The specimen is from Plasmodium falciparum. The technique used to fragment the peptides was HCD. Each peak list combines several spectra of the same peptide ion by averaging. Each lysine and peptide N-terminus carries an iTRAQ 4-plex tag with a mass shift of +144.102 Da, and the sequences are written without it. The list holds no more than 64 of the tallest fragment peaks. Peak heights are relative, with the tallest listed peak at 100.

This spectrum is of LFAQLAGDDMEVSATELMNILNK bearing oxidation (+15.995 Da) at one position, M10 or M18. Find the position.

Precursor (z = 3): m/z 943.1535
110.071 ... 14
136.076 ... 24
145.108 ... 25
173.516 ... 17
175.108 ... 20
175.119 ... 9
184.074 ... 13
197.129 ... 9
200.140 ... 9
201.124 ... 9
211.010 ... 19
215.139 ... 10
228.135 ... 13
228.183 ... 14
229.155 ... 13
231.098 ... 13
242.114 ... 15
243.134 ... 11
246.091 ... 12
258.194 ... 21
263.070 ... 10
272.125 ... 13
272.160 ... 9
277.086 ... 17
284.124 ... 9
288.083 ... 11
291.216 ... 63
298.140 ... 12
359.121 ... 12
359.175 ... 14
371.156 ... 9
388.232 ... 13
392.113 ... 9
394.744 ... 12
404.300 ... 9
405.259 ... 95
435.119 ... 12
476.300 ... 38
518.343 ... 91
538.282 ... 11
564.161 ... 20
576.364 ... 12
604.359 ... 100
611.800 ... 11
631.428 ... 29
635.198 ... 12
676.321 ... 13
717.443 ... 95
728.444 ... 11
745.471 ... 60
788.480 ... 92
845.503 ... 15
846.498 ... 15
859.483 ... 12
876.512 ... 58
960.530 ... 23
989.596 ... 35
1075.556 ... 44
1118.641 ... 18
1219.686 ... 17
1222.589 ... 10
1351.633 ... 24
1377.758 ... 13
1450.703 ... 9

The peptide is LFAQLAGDDM[Oxidation]EVSATELMNILNK; the site is M10. Fits M10, not M18: y6 at 876.512, y7 at 989.596 and b11 at 1351.633.

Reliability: very high, 99%
Marked peaks:
* 604.359 = b4
* 405.259 = b2
* 717.443 = b5
* 788.480 = b6
* 518.343 = y3
* 291.216 = y1
* 745.471 = y5
* 876.512 = y6
* 1075.556 = b9
* 476.300 = b3
* 989.596 = y7
* 631.428 = y4
* 145.108 = cleaved tag
* 1351.633 = b11
* 960.530 = b8
* 258.194 = b1
* 1118.641 = y8
* 1219.686 = y9
* 277.086 = int(M[Oxidation]E)
* 846.498 = b7 isotope
* 845.503 = b7
* 359.175 = int(LMN)
* 1377.758 = y11
* 388.232 = y2-NH3
* 228.135 = int(NI)
* 231.098 = int(TE)
* 859.483 = y6-NH3
* 435.119 = int(GDDM[Oxidation])
* 576.364 = a4
* 359.121 = int(AGDD)
* 246.091 = int(MN)
* 288.083 = int(GDD)
* 243.134 = int(EL)
* 728.444 = y5-NH3
* 1222.589 = b10
* 263.070 = int(DM[Oxidation])
* 215.139 = int(EL-CO)
* 392.113 = int(DM[Oxidation]E)
* 200.140 = int(NI-CO)
* 1450.703 = b12